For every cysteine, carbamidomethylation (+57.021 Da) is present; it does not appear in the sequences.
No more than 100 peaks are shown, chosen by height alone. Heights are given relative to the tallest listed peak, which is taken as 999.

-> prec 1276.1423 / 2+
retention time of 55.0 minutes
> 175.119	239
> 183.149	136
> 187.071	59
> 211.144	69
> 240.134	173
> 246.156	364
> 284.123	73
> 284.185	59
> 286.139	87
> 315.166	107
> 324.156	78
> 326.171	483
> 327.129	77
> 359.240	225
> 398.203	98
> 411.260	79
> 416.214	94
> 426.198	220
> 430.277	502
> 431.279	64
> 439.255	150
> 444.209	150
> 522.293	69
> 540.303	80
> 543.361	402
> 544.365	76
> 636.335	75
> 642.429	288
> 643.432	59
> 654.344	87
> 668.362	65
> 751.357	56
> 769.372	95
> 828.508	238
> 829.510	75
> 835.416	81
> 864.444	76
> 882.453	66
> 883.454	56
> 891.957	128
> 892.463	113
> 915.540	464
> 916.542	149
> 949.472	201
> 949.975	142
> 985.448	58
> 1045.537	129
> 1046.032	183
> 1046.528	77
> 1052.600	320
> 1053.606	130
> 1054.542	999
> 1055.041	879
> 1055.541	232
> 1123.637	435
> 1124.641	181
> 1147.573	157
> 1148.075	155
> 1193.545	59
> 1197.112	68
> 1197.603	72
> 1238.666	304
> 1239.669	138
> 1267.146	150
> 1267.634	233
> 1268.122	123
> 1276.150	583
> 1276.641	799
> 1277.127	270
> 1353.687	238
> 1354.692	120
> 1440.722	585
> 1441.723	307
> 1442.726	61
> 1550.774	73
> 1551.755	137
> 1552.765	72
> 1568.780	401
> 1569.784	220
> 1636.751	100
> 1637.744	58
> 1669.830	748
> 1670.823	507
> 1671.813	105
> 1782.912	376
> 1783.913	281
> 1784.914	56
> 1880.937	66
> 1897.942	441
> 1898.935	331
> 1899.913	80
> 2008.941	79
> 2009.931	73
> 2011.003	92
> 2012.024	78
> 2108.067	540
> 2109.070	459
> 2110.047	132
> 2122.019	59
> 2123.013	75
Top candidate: GTVGEPIDLTQSDDAHSWVIAIAR (0.99)
Modified residues: none
Molecular formula: C111H175N31O38
Theoretical neutral mass: 2550.2714 Da
Matched intensity: 92%
Taxon: Myxococcus xanthus
Peaks accounted for: 175.119 [y1], 246.156 [y2], 359.240 [y3], 430.277 [y4], 543.361 [y5], 642.429 [y6], 828.508 [y7], 915.540 [y8], 1052.600 [y9], 1123.637 [y10], 1238.666 [y11], 1353.687 [y12], 1440.722 [y13], 1568.780 [y14], 1669.830 [y15], 835.416 [y15^2], 1782.912 [y16], 891.957 [y16^2], 1897.942 [y17], 949.472 [y17^2], 2108.067 [y19], 1054.542 [y19^2], 1147.573 [y21^2], 1197.112 [y22^2], 315.166 [b4], 444.209 [b5], 654.344 [b7], 769.372 [b8], 882.453 [b9], 1636.751 [b16], 2008.941 [b19], 2122.019 [b20], 1550.774 [y14-H2O], 1551.755 [y14-NH3], 1045.537 [y19-H2O^2], 1046.032 [y19-NH3^2], 240.134 [b3-H2O], 426.198 [b5-H2O], 636.335 [b7-H2O], 751.357 [b8-H2O], 864.444 [b9-H2O], 416.214 [a5], 1267.146 [precursor-H2O^2], 1276.150 [precursor^2], 183.149 [internal PI-CO], 187.071 [internal GE], 211.144 [internal PI], 284.123 [internal GEP], 286.139 [internal VGE], 326.171 [internal PID], 439.255 [internal PIDL], 540.303 [internal PIDLT], 668.362 [internal PIDLTQ], 431.279 [y4 M+1], 544.365 [y5 M+1], 643.432 [y6 M+1], 829.510 [y7 M+1], 883.454 [b9 M+1], 892.463 [y16^2 M+1], 916.542 [y8 M+1], 949.975 [y17^2 M+1], 1046.528 [y19-NH3^2 M+1], 1053.606 [y9 M+1], 1055.041 [y19^2 M+1], 1055.541 [y19^2 M+2], 1124.641 [y10 M+1], 1148.075 [y21^2 M+1], 1197.603 [y22^2 M+1], 1239.669 [y11 M+1], 1276.641 [precursor^2 M+1], 1354.692 [y12 M+1], 1441.723 [y13 M+1], 1442.726 [y13 M+2], 1552.765 [y14-NH3 M+1], 1569.784 [y14 M+1], 1637.744 [b16 M+1], 1670.823 [y15 M+1], 1671.813 [y15 M+2], 1783.913 [y16 M+1], 1784.914 [y16 M+2], 1898.935 [y17 M+1], 2009.931 [b19 M+1], 2109.070 [y19 M+1], 2123.013 [b20 M+1]

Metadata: The sample analysed here came from Myxococcus xanthus DK 1622. Sample conditions: strain: DK1622 derivative. The sample was digested using trypsin. The instrument was Q Exactive.